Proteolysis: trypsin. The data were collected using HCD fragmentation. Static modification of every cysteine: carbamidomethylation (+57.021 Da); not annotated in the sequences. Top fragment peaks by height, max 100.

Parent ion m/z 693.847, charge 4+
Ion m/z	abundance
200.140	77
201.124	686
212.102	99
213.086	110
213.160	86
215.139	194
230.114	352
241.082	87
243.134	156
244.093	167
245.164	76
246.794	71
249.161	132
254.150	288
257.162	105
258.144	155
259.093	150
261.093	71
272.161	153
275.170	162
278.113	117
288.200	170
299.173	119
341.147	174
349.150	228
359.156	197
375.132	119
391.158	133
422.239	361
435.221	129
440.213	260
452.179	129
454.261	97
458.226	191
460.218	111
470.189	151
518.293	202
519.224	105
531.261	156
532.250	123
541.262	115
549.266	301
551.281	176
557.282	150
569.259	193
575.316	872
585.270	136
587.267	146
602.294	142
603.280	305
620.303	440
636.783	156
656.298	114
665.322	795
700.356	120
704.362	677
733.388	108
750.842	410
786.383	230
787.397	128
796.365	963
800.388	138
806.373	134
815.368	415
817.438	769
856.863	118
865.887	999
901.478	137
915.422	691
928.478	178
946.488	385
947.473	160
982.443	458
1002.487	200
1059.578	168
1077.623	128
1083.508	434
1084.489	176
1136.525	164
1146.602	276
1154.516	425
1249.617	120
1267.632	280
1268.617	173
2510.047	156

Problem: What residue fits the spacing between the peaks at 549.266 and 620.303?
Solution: Taking the difference yields 71.037, in agreement with alanine (A), residue mass 71.037.

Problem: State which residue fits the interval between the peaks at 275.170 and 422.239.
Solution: It works out to 147.069, which fits phenylalanine (F) (residue mass 147.068).

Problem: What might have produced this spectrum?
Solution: ASLYNAISVEETQVLATWMNEFQK
Match confidence: 99%
Alternatives: -

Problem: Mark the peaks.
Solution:
* 275.170 = y2
* 422.239 = y3
* 551.281 = y4
* 665.322 = y5
* 796.365 = y6
* 982.443 = y7
* 1083.508 = y8
* 1154.516 = y9
* 272.161 = b3
* 435.221 = b4
* 549.266 = b5
* 620.303 = b6
* 733.388 = b7
* 257.162 = y2-18
* 258.144 = y2-17
* 1136.525 = y9-18
* 569.259 = y9-17^2
* 1249.617 = y10-18
* 254.150 = b3-18
* 531.261 = b5-18
* 602.294 = b6-18
* 603.280 = b6-17
* 901.478 = b9-18
* 299.173 = internal-NAI
* 341.147 = internal-ETQ-18
* 349.150 = internal-YNA
* 359.156 = internal-ETQ
* 375.132 = internal-MNE
* 391.158 = internal-NEF
* 458.226 = internal-ETQV